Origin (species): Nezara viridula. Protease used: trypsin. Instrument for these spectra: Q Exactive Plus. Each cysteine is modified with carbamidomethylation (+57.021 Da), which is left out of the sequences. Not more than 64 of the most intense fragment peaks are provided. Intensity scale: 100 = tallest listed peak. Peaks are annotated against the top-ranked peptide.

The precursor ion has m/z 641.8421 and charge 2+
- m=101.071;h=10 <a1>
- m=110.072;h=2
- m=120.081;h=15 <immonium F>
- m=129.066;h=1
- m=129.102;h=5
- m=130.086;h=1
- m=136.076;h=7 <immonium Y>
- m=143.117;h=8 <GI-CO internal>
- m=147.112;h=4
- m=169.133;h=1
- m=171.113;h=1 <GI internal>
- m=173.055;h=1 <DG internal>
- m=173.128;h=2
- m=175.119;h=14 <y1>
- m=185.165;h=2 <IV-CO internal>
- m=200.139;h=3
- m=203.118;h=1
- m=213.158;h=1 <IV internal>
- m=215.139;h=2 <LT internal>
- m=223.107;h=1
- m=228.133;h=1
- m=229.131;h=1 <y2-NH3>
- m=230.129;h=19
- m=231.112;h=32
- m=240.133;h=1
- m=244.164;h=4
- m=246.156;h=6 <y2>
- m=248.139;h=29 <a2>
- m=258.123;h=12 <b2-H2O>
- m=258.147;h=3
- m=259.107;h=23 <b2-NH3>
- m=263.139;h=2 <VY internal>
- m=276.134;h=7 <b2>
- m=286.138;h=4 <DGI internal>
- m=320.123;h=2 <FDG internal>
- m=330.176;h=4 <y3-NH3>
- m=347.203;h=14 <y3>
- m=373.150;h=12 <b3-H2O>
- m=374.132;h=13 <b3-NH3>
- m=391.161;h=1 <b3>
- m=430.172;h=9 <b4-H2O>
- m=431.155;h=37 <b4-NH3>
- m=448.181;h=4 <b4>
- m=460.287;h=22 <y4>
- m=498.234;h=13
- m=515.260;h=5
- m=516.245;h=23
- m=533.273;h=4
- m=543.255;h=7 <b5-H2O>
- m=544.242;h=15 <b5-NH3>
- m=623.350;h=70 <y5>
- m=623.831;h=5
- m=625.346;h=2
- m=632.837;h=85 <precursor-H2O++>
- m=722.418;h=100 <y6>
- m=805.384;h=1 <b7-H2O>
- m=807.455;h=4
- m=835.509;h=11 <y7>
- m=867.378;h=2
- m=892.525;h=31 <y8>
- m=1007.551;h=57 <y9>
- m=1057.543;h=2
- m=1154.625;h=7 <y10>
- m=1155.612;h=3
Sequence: QFDGIVYLTAR
Certainty: almost certain, 99%
Could also be: none
Formula: C59H91N15O17
Theoretical neutral mass: 1281.6717 Da
Mass error: -1.6 ppm
Intensity explained: 82%
Bond coverage: 10 of 10
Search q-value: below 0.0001
Measured neutral mass: 1281.670 Da